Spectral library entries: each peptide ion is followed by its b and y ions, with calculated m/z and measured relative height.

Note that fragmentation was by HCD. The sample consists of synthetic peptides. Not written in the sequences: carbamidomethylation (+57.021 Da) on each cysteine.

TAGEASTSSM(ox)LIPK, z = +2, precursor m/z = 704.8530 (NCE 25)
147.113 3 y1+
173.092 18 b2+
230.114 8 b3+
244.166 100 y2+
357.250 8 y3+
359.156 16 b4+
430.193 11 b5+
517.225 2 b6+
617.369 2 y5+
618.273 2 b7+
618.811 6 y12++
654.329 1 y13++
704.401 35 y6+
791.433 16 y7+
892.481 24 y8+
979.513 48 y9+
1050.550 41 y10+
1052.456 8 b11+
1165.541 24 b12+
1179.593 4 y11+
1236.614 18 y12+

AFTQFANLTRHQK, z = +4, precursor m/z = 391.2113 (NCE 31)
147.113 58 y1+
219.113 67 b2+
275.171 14 y2+
320.160 18 b3+
323.186 13 y8+++
335.193 18 y5++
391.735 77 y6++
412.230 19 y3+
448.219 18 b4+
448.757 100 y7++
484.275 84 y8++
557.809 58 y9++
595.287 17 b5+
621.839 6 y10++
669.379 60 y5+
672.363 7 y11++
782.463 17 y6+
896.506 12 y7+
967.543 8 y8+

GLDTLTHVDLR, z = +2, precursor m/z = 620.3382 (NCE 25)
171.113 8 b2+
175.119 5 y1+
286.140 6 b3+
288.203 100 y2+
320.182 1 y5++
370.706 3 y6++
387.187 13 b4+
403.230 8 y3+
427.248 3 y7++
477.772 14 y8++
500.271 4 b5+
502.298 7 y4+
535.285 17 y9++
591.828 2 y10++
601.319 3 b6+
639.357 17 y5+
738.378 3 b7+
740.405 26 y6+
837.446 3 b8+
853.489 6 y7+
952.473 29 b9+
954.537 1 y8+
1065.557 1 b10+
1069.564 5 y9+

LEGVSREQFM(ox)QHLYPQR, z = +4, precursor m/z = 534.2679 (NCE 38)
175.119 32 y1+
243.134 27 b2+
300.155 5 b3+
303.178 4 y2+
400.230 69 y3+
407.222 21 y6++
471.251 1 y7++
544.769 1 y8++
563.294 100 y4+
579.283 2 y13+++
612.305 1 y14+++
618.303 4 y9++
631.313 18 y15+++
653.984 1 b16+++
674.327 9 y16+++
676.378 91 y5+
729.843 1 b12++
746.854 4 y11++
786.385 7 b13++
813.437 32 y6+
868.420 2 y13++
916.443 1 b15++
941.495 11 y7+

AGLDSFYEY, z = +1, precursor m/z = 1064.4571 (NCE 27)
182.081 2 y1+
242.150 7 b3+
311.124 20 y2+
357.177 65 b4+
444.209 35 b5+
474.187 27 y3+
591.277 100 b6+
621.255 22 y4+
754.341 93 b7+
823.314 4 y6+
883.383 94 b8+
936.399 6 y7+

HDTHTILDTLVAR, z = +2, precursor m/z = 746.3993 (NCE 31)
175.119 19 y1+
246.156 5 y2+
253.093 100 b2+
345.224 4 y3+
354.141 31 b3+
458.309 4 y4+
467.225 2 b8++
491.200 14 b4+
517.749 5 b9++
559.356 59 y5+
569.833 12 y10++
592.247 9 b5+
620.356 17 y11++
623.825 1 b11++
674.383 24 y6+
677.870 20 y12++
705.331 10 b6+
787.467 51 y7+
818.416 7 b7+
900.551 52 y8+
933.442 10 b8+
1001.599 83 y9+
1034.490 2 b9+
1138.658 45 y10+
1147.574 2 b10+
1239.706 60 y11+
1246.643 3 b11+
1317.680 3 b12+
1354.733 17 y12+

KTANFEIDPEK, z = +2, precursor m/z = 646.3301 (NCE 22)
147.113 7 y1+
230.150 5 b2+
373.208 100 y3+
488.235 5 y4+
562.298 2 b5+
582.283 1 y10++
601.319 6 y5+
691.341 4 b6+
730.362 5 y6+
804.425 5 b7+
877.430 4 y7+
919.452 99 b8+
991.473 5 y8+
1062.510 14 y9+
1145.547 13 b10+
1163.558 27 y10+

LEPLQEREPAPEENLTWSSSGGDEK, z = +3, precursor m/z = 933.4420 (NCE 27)
243.134 72 b2+
276.155 20 y2+
505.225 12 y5+
592.257 21 y6+
679.289 34 y7+
766.321 84 y8+
816.897 16 b14++
818.360 68 y15++
873.439 20 b15++
902.405 13 y17++
952.401 98 y9+
995.516 13 b8+
1044.977 9 y19++
1053.448 95 y10+
1109.498 11 y20++
1147.550 11 b20++
1163.605 50 b10+
1166.532 22 y11+
1173.528 20 y21++
1230.070 9 y22++
1278.596 100 y23++
1280.575 19 y12+
1409.618 12 y13+
1635.713 8 y15+

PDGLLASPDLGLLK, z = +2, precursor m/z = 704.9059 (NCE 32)
147.113 12 y1+
213.087 35 b2+
260.197 13 y2+
270.108 75 b3+
373.281 4 y3+
383.193 71 b4+
430.302 17 y4+
496.277 24 b5+
543.386 25 y5+
567.314 12 b6+
654.346 17 b7+
755.466 39 y7+
842.498 65 y8+
866.425 3 b9+
913.535 100 y9+
1026.619 67 y10+
1036.531 3 b11+
1139.703 5 y11+
1196.725 20 y12+
1311.752 11 y13+

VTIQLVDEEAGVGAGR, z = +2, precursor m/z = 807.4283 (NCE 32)
175.119 10 y1+
201.123 26 b2+
232.140 10 y2+
303.178 5 y3+
314.207 5 b3+
360.199 36 y4+
442.266 21 b4+
459.267 6 y5+
516.289 27 y6+
555.350 13 b5+
587.326 34 y7+
650.828 1 y13++
654.419 2 b6+
716.369 28 y8+
769.445 1 b7+
845.411 46 y9+
960.438 100 y10+
1059.506 98 y11+
1155.589 2 b11+
1172.591 65 y12+
1300.649 20 y13+
1413.733 5 y14+
1514.781 1 y15+